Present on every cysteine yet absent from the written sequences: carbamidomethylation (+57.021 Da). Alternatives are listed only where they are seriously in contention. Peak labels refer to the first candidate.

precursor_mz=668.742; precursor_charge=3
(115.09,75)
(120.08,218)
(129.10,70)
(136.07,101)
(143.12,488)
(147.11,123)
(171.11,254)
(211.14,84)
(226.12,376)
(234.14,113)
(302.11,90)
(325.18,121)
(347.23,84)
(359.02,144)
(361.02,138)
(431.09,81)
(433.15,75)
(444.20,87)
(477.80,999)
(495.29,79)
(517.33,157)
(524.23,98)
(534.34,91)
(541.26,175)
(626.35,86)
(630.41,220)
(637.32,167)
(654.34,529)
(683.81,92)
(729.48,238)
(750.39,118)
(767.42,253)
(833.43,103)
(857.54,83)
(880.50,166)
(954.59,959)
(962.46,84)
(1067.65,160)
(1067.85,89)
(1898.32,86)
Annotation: 147.11 y1, 234.14 y2, 347.23 y3, 517.33 y5, 630.41 y6, 729.48 y7, 857.54 y8, 954.59 y9, 477.80 y9++, 534.34 y10++, 171.11 b2, 129.10 y1-H2O, 143.12 a2, 211.14 internal-PL, 226.12 internal-PQ, 325.18 internal-PQV, 444.20 internal-LSEN, 495.29 internal-PQVLG, 541.26 internal-PLSEN, 654.34 internal-PLSENL
Proposed peptide: AVPLSENLILPQVLGILSK (confident, 99%)
PTMs: none | Elemental formula: C93H162N22O26 | Share of listed intensity explained: 69% | Backbone bonds with an ion: 10 of 18 | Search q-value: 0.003 | Protein match: Exportin-1/Importin-beta-like domain-containing protein (AXG93_3437s1060, A0A176VZ17)

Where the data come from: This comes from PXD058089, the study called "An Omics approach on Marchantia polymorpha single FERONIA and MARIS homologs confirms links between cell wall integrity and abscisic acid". The biological source of the sample is Marchantia polymorpha. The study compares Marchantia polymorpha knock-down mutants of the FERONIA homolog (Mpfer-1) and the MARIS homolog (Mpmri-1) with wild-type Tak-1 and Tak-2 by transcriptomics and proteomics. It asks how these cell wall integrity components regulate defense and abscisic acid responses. Sample details: run type: fraction series; material: thallus with rhizoids; pooled conditions: Tak-1, Tak-2, Mpfer-1, Mpmri-1; extract: strong cation exchange fractionation; fraction: SCX fraction 7. Proteolysis: trypsin. Fragment spectra were generated by HCD and measured on Q Exactive Plus.